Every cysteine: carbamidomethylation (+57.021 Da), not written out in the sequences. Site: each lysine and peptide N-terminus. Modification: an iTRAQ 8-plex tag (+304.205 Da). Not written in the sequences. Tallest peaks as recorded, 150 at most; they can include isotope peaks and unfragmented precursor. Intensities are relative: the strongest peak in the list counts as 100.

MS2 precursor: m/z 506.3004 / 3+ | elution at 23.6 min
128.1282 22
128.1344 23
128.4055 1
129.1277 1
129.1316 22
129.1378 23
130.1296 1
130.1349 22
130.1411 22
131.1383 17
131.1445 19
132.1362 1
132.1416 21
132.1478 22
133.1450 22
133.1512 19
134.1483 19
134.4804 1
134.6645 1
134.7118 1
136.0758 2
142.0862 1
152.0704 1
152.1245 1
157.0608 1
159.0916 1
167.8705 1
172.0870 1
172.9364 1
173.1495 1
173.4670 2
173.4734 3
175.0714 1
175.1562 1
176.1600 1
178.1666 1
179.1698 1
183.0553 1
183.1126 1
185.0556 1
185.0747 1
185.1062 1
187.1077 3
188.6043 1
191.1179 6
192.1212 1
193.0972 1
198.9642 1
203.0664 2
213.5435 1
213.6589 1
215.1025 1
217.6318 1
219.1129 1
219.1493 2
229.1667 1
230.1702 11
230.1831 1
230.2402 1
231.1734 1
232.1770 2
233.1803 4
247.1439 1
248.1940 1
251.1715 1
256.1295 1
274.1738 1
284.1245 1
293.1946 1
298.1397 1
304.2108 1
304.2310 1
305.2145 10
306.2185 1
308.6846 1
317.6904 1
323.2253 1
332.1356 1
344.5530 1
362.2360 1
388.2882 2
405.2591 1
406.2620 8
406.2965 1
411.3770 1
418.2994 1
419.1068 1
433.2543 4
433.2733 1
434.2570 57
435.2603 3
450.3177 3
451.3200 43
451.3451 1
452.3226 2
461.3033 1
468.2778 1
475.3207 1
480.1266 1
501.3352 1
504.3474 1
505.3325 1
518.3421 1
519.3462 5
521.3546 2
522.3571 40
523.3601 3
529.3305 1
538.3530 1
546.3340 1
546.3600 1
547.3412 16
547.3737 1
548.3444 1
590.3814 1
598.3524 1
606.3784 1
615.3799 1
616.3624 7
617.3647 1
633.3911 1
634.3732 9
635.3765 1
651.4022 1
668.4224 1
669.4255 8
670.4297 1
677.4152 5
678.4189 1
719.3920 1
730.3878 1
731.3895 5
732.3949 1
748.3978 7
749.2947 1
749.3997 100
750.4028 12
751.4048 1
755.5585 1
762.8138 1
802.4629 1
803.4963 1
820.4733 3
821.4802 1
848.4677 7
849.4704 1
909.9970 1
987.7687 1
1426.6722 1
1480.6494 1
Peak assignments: y1 +K 451.3200, y2 +A 522.3571, y3 +F 669.4255, b1 +E 434.2570, b2 +I 547.3412, b3 +S 634.3732, b4 +D 749.3997, b5 +V 848.4677, y2-H2O 504.3474, b2-H2O 529.3305, b3-H2O 616.3624, b4-H2O 731.3895, a1 406.2620, a2 519.3462, a3 606.3784, a5 820.4733, int. SD-CO 175.0714, int. SD-H2O 185.0556, int. DV-CO 187.1077, int. FA-CO 191.1179, int. SD 203.0664, int. DV 215.1025, int. FA 219.1129, int. VF-CO 219.1493, int. VF 247.1439, intact tag 305.2145, int. FA-CO isotope 192.1212, intact tag isotope 306.2185, b1 isotope 435.2603, y1 isotope 452.3226, y2 isotope 523.3601, b2 isotope 548.3444, b3-H2O isotope 617.3647, b3 isotope 635.3765, y3 isotope 670.4297, b4-H2O isotope 732.3949, b4 isotope 750.4028, b4 2nd isotope 751.4048, a5 isotope 821.4802, b5 isotope 849.4704
Best match: EISDVFAK (confidence 99%)
Modified residues: only the fixed ones; Formula: C55[13C]14H113N15[15N]2O20; Monoisotopic mass: 1515.8758 Da; Precursor mass error: +2.3 ppm; Explained intensity: 50%; Backbone bonds with an ion: 7 of 7; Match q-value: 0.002; Species: Saccharomyces cerevisiae; Precursor neutral mass: 1515.879 Da

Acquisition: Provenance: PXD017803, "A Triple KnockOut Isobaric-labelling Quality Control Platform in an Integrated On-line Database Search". The sample was obtained from Saccharomyces cerevisiae. Proteolysis: trypsin. Fragmentation mode: HCD.